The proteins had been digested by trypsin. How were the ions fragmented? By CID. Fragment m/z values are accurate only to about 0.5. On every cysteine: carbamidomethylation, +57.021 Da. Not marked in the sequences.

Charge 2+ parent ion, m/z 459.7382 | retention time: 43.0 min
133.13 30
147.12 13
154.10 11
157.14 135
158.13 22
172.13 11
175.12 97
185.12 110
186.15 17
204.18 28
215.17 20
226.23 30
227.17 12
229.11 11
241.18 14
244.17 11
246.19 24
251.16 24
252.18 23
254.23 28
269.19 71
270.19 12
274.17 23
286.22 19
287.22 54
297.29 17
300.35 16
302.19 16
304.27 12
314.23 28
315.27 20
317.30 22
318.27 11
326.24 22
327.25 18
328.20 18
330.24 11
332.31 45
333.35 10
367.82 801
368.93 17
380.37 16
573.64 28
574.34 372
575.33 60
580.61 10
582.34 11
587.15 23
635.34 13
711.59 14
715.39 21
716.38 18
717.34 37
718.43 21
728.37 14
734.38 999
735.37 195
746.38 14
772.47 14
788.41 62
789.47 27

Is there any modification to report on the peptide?
Modifications to report: none.

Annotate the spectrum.
204.18 [y2]; 332.31 [y3]; 574.34 [y5]; 734.38 [y6]; 367.82 [y6++]; 185.12 [b2]; 715.39 [b6]; 314.23 [y3-H2O]; 717.34 [y6-NH3]; 157.14 [a2]; 317.30 [a3]; 575.33 [y5 iso1]; 718.43 [y6-NH3 iso1]; 735.37 [y6 iso1]

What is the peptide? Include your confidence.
{"AICIEQGK": "99%"}